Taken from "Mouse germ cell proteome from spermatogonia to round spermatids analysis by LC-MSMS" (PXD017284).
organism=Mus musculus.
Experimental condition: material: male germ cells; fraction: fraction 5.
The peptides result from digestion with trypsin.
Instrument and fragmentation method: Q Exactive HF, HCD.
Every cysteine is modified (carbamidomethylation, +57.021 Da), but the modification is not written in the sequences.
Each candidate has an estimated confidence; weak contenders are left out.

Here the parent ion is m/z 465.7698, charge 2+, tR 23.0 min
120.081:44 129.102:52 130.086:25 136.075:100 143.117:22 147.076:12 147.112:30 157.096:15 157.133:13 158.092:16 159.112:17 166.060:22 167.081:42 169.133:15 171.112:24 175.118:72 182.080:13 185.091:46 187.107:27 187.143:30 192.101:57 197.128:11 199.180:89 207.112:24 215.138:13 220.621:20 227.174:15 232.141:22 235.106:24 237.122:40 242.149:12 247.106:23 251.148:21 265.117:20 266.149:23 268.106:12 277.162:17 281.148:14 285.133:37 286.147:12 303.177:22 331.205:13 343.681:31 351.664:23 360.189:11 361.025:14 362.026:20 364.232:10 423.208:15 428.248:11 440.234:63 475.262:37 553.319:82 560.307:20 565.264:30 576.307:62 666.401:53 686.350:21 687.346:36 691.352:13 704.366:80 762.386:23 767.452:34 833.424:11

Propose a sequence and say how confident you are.
LIQTGSVGR (high)

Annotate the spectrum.
158.092  y1-NH3
175.118  y1
199.180  a2
227.174  b2
232.141  y2
331.205  y3
343.681  y7-H2O++
475.262  y5
576.307  y6
686.350  y7-H2O
687.346  y7-NH3
704.366  y7

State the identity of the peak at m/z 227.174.
The signal at m/z 227.174 corresponds to b2, namely the first 2 residues (LI), charge 1+.

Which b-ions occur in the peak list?
b2.

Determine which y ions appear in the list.
y1, y2, y3, y5, y6 and y7.

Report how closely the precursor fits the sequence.
The computed m/z is 465.7720; the error is therefore -4.7 ppm.